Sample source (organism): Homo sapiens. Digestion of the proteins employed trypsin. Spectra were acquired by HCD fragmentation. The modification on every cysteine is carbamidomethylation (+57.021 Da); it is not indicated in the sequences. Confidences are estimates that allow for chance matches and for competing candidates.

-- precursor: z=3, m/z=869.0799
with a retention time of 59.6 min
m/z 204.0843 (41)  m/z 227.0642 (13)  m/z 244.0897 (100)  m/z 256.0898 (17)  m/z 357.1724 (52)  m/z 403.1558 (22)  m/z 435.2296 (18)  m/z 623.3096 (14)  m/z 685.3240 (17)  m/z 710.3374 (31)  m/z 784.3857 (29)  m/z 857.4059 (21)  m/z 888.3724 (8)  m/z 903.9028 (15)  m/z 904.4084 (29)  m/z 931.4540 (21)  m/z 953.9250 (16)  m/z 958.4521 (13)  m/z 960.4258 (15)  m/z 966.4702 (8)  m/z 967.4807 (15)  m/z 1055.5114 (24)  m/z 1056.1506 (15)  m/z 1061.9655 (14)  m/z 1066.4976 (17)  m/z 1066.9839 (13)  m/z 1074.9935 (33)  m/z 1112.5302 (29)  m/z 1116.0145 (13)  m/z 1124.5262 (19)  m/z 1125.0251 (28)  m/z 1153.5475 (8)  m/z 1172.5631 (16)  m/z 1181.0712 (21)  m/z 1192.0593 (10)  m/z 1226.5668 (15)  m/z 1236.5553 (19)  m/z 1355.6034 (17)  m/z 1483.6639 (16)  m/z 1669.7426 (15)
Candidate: DQLVTQLHWQENGPTFSSTPYR picked at isotope +1
Confidence: fairly confident
Alternative assignments: none
PTMs: none
Chemical formula: C116H170N32O37
Calculated monoisotopic mass: 2603.2405 Da
Explained intensity: 65%
Source protein: Guanine nucleotide-exchange factor SEC12 (PREB, Q9HCU5)
Location: 225-246
Organism: Homo sapiens
Precursor neutral mass: 2604.218 Da (M+1 peak)
Residues the ladder does not order: D1-Q2, T5-L7, S18-T19, P20-R22
Explained peaks: b2-17 at 227.06 | b2 at 244.09 | b3 at 357.17 | y3 at 435.23 | y5 at 623.31 | y6 at 710.34 | y7 at 857.41 | y15^2 at 903.90 | y15^2 iso1 at 904.41 | y8 at 958.45 | y9 at 1055.51 | y18^2 at 1074.99 | y10 at 1112.53 | y19-17^2 at 1116.01 | y19^2 at 1124.53 | b20-18^2 at 1125.03 | y20-17^2 at 1172.56 | y20^2 at 1181.07 | y11 at 1226.57 | y12 at 1355.60 | y13 at 1483.66 | y14 at 1669.74